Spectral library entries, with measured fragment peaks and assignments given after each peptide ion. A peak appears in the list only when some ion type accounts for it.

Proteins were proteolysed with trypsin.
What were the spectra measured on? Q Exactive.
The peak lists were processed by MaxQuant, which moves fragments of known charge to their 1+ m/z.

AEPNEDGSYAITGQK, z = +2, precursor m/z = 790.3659
- 101.071:7 <Imm-Q>
- 102.055:12 <Imm-E>
- 129.102:21 <y1-H2O>
- 130.086:10 <y1-NH3>
- 136.076:9 <Imm-Y>
- 147.113:20 <y1>
- 173.092:24 <a2>
- 184.108:14 <int PN-CO>
- 201.087:12 <b2>
- 212.102:83 <int PN>
- 244.092:12 <int NE>
- 275.171:5 <y2>
- 323.134:5 <int EPN-H2O>
- 332.190:24 <y3>
- 341.144:30 <int EPN>
- 433.238:51 <y4>
- 456.170:24 <int PNED>
- 546.321:14 <y5>
- 617.357:23 <y6>
- 681.812:10 <y13-NH3 2+>
- 780.419:16 <y7>
- 924.471:33 <y9>
- 1039.503:29 <y10>
- 1168.534:33 <y11>
- 1282.569:17 <y12>
- 1379.638:100 <y13>
Match confidence: 99%

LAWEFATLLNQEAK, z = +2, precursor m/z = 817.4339
- 101.071:3 <Imm-Q>
- 102.055:3 <Imm-E>
- 120.080:23 <Imm-F>
- 129.102:13 <y1-H2O>
- 130.085:6 <y1-NH3>
- 147.112:12 <y1>
- 157.133:10 <a2>
- 159.091:100 <Imm-W>
- 185.127:9 <b2>
- 199.180:3 <int LL-CO>
- 201.122:7 <y2-NH3>
- 218.149:7 <y2>
- 227.174:3 <int LL>
- 228.133:6 <int LN>
- 243.108:5 <int NQ>
- 258.123:10 <int AW>
- 277.115:6 <int EF>
- 288.132:7 <int WE-CO>
- 316.128:27 <int WE>
- 329.181:5 <y3-H2O>
- 347.190:6 <y3>
- 371.204:11 <b3>
- 372.151:4 <int NQE>
- 387.163:9 <int AWE>
- 458.221:4 <y4-NH3>
- 463.195:5 <int WEF>
- 472.252:3 <a4>
- 475.245:3 <y4>
- 500.248:8 <b4>
- 589.292:15 <y5>
- 702.373:27 <y6>
- 815.456:12 <y7>
- 916.503:23 <y8>
- 987.538:22 <y9>
- 1134.608:21 <y10>
Match confidence: 99%

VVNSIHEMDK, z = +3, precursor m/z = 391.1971
- 110.071:93 <Imm-H>
- 129.102:78 <y1-H2O>
- 130.086:59 <y1-NH3>
- 147.112:73 <y1>
- 171.148:100 <a2>
- 174.086:13 <int NS-CO>
- 197.091:7 <y3 2+>
- 199.143:11 <b2>
- 202.081:24 <int NS>
- 214.117:15 <int VN>
- 239.113:10 <int HE-CO>
- 249.096:8 <int HE-H2O>
- 251.149:16 <int IH>
- 262.139:14 <y2>
- 267.107:28 <int HE>
- 301.150:8 <int VNS>
- 338.177:8 <int SIH>
- 380.189:7 <int IHE>
- 393.177:13 <y3>
- 467.218:7 <int SIHE>
- 478.711:8 <y8-NH3 2+>
- 504.208:12 <y4-H2O>
- 513.171:21 <int HEMD>
- 522.219:26 <y4>
- 659.276:69 <y5>
- 772.358:15 <y6>
- 859.394:20 <y7>
Match confidence: 99%